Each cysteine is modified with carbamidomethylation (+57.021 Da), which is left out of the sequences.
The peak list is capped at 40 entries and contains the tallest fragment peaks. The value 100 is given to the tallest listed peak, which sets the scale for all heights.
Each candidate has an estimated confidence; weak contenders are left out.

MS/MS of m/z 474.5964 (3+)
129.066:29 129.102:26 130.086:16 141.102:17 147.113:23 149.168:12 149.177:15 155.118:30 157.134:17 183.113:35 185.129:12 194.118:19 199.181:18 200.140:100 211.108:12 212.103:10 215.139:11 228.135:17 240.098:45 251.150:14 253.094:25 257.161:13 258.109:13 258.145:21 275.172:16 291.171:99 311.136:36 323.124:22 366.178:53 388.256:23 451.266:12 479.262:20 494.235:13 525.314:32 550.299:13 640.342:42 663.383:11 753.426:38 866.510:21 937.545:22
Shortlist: {"NLEQALIDHLQK": 0.99}
Modifications: none
Calculated mass: 1420.7674 Da
Bonds covered: 9 of 11
Protein's organism: Fusobacterium nucleatum
Neutral mass: 1420.767 Da
Order not shown by the fragments: N1-L2, E3-Q4
Explained peaks: {"129.102": "y1-H2O", "130.086": "y1-NH3", "147.113": "y1", "200.140": "a2", "211.108": "b2-NH3", "228.135": "b2", "257.161": "y2-H2O", "258.145": "y2-NH3", "275.172": "y2", "366.178": "IDH internal", "388.256": "y3", "479.262": "LIDH internal", "494.235": "DHLQ internal", "525.314": "y4", "640.342": "y5", "753.426": "y6", "866.510": "y7", "937.545": "y8"}

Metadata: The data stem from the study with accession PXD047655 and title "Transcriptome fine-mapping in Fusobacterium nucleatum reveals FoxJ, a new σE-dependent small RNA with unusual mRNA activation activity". Sample origin: Fusobacterium nucleatum subsp. nucleatum ATCC 23726. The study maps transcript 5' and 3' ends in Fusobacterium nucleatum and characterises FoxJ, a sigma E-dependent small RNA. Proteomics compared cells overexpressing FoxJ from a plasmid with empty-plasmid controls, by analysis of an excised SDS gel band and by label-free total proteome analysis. Sample conditions: strain: ATCC 23726; material: cells; genome: NZ_CP028109.1. The sample was digested using trypsin. MS2 spectra: HCD, acquired on Orbitrap Fusion.